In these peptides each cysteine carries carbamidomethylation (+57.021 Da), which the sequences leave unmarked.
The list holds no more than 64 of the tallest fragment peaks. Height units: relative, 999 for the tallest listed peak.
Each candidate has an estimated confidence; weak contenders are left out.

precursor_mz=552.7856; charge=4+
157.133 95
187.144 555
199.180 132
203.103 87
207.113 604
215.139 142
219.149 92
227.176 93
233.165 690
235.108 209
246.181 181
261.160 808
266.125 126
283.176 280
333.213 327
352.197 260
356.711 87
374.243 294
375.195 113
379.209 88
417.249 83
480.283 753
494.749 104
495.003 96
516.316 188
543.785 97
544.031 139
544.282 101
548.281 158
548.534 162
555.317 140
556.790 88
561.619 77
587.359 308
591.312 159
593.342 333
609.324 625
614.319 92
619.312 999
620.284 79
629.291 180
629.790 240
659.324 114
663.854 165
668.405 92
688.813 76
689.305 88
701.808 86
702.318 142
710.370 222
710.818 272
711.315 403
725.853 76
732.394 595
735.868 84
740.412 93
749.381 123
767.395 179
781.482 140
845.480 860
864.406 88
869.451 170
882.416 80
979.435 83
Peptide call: TLHQIFEKLTDN(deam)GTEFSVK (prob. 98%)
Modifications: deamidation on N12 | Chemical formula: C99H154N24O33 | Calculated mass: 2207.1110 Da | Error: +1.0 ppm | Intensity explained: 35% | Bonds covered: 12 of 18 | Protein's organism: Homo sapiens | Residues whose order the peaks leave open: T1-L2, Q4-I5, K8-D11, V18-K19
Peak annotations:
a2: 187.144
b2: 215.139
y2: 246.181
y3: 333.213
b3: 352.197
y7-18^2: 375.195
internal LHQ: 379.209
y4: 480.283
parent-18^4: 548.281
parent-17^4: 548.534
y5-18: 591.312
b5: 593.342
y5: 609.324
b11^2: 663.854
y6: 710.370
y13-18^2: 725.853
b6: 740.412
y7-18: 749.381
y7: 767.395
y8-18: 864.406
b7: 869.451
y8: 882.416
y9-18: 979.435

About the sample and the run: Species of origin: Homo sapiens. The sample: strain: HEK293T; material: cells; genotype: FLAG-KAP1 overexpression. Proteolysis: trypsin. Peptides were fragmented with HCD and the spectra were recorded on Q Exactive.